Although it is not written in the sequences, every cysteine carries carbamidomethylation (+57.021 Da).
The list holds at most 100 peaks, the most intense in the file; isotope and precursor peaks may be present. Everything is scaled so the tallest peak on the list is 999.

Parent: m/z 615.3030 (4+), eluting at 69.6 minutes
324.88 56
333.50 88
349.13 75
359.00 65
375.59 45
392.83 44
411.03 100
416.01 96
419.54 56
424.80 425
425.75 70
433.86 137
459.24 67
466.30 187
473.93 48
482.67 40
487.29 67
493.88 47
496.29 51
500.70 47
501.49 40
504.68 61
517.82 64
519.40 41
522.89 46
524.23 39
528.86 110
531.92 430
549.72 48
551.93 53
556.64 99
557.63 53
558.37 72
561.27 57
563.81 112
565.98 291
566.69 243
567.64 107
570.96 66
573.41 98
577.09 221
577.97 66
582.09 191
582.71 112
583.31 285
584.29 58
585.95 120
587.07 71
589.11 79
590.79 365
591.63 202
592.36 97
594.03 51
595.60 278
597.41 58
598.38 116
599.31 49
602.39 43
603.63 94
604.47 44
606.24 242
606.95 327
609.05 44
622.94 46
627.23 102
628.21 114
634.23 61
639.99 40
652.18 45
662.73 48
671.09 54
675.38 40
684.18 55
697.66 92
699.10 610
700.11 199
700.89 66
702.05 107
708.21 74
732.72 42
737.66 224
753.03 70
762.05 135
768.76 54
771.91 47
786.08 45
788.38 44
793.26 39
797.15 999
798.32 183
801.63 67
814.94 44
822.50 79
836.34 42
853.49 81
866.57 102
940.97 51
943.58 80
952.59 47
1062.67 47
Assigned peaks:
y5 459.24
y9 943.58
y10^2+ +I 528.86
y13^2+ +PQD 699.10
y15^2+ +PV 797.15
y16^2+ +I 853.49
b7 866.57
b9 +PV 1062.67
b12^2+ +PQD 702.05
b11-98^2+ 595.60
b9^2+ or y15^3+ 531.92
precursor-98^4+ 590.79
Candidates, best first:
- RRSVS(+79.97)SIPVPQDIMDTHPASGK - 40%
- RRS(+79.97)VSSIPVPQDIMDTHPASGK - 30%
- RRSVSS(+79.97)IPVPQDIMDTHPASGK - 20%
These differ only in where the modification sits.
Observed mass: 2457.183 Da

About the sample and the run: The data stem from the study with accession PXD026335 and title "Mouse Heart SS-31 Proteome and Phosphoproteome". The sample under study is from Mus musculus. The sample: material: heart; extract: phosphopeptide enrichment (Fe-IMAC); method: LTQ Orbitrap Velos, CID ion trap MS/MS. Enzymatic digestion was performed using trypsin. Fragmentation was done with CID. The fragment scans are low resolution (about ±0.5 m/z).